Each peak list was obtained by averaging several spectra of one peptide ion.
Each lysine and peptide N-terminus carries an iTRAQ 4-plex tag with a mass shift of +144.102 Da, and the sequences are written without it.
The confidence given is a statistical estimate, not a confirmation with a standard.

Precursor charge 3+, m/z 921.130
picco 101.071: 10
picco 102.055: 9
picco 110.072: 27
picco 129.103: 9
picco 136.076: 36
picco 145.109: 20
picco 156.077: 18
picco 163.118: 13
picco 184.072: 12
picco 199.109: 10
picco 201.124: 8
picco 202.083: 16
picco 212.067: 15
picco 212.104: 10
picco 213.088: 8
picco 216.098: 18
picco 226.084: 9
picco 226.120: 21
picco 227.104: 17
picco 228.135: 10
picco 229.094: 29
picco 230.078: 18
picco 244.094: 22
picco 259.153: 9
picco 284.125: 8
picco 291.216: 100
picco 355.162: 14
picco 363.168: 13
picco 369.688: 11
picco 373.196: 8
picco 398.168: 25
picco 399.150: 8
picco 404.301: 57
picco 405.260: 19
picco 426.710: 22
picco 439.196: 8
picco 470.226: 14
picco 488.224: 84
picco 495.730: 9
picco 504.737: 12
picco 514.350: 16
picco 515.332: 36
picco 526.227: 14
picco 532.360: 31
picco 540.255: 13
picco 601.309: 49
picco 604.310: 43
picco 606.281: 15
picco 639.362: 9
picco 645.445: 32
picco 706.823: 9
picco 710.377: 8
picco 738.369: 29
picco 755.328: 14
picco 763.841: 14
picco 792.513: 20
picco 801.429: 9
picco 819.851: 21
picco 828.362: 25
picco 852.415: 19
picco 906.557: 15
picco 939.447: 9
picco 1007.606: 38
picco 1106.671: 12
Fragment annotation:
101.071: immonium Q
102.055: immonium E
110.072: immonium H
145.109: whole tag
184.072: int(NS-18)
201.124: int(VT)
202.083: int(NS)
216.098: int(TN)
226.084: int(NE-18)
229.094: int(NN)
230.078: int(ND)
244.094: int(NE)
259.153: b1
291.216: y1
363.168: int(TNF)
369.688: b5^2
373.196: b2
404.301: y2
426.710: b6^2
470.226: b7^2
488.224: b3
504.737: b8-18^2
514.350: y3-18
515.332: y3-17
532.360: y3
540.255: b9-18^2
601.309: b4
606.281: b10^2
645.445: y4
706.823: b12^2
710.377: a5
738.369: b5
755.328: b13-17^2
763.841: b13^2
792.513: y5
819.851: b14-17^2
828.362: b14^2
852.415: b6
906.557: y6
939.447: b7
1007.606: y7
1106.671: y8
Match: NNDIHNSSANSNNEVTNFIQIK [confident]
Modified residues: only the fixed ones
Calculated monoisotopic mass: 2760.3671 Da
Share of listed intensity explained: 74%
Bond coverage: 18 of 21

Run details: This sample is of Plasmodium falciparum origin. How were the ions fragmented? By HCD.